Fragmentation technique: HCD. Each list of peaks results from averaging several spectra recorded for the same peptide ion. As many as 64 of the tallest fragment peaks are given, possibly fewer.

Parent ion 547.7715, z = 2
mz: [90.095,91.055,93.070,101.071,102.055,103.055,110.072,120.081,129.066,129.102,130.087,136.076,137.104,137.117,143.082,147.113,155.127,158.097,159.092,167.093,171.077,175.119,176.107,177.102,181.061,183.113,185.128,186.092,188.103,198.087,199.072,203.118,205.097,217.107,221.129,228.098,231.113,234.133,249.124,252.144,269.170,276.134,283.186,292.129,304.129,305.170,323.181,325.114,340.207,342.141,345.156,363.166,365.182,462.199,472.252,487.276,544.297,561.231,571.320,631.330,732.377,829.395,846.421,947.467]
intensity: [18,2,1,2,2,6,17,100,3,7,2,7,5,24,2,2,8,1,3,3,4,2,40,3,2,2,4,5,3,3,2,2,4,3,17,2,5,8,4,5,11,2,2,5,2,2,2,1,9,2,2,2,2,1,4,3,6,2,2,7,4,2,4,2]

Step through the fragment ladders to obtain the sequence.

With a charge of 2+, the precursor at m/z 547.7715 amounts to 1093.528 Da as a neutral molecule.

From the C-terminus, the y series, with water plus one proton (19.018) as its origin:
y1 155.127: +136.109 = K(+8.01)
y2 269.170: +114.043 = N
y3 340.207: +71.037 = A
y4 487.276: +147.069 = F
y5 544.297: +57.021 = G
y6 631.330: +87.033 = S
y7 732.377: +101.047 = T
y8 846.421: +114.044 = N
y9 947.467: +101.046 = T
From the last y ion to the whole peptide (MH+): 147.07 = F

The b ions, taken from the N-terminus, build up from a proton (1.007):
b2 249.124: +248.117 = perhaps F + T (order unknown)
b3 363.166: +114.042 = N

The matched peptide is FTNTSGFANK(+8), calculated mass 1093.528 Da.

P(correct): 0.99
Fragment ions: imm F 120.081, y1-18 137.117, y1 155.127, internal-GF-28 177.102, internal-GF 205.097, a2 221.129, b2-18 231.113, b2 249.124, y2-17 252.144, y2 269.170, internal-GFA 276.134, internal-SGF 292.129, y3-17 323.181, y3 340.207, b3-18 345.156, b3 363.166, y4 487.276, y5 544.297, y6 631.330, y7 732.377, y8-17 829.395, y8 846.421, y9 947.467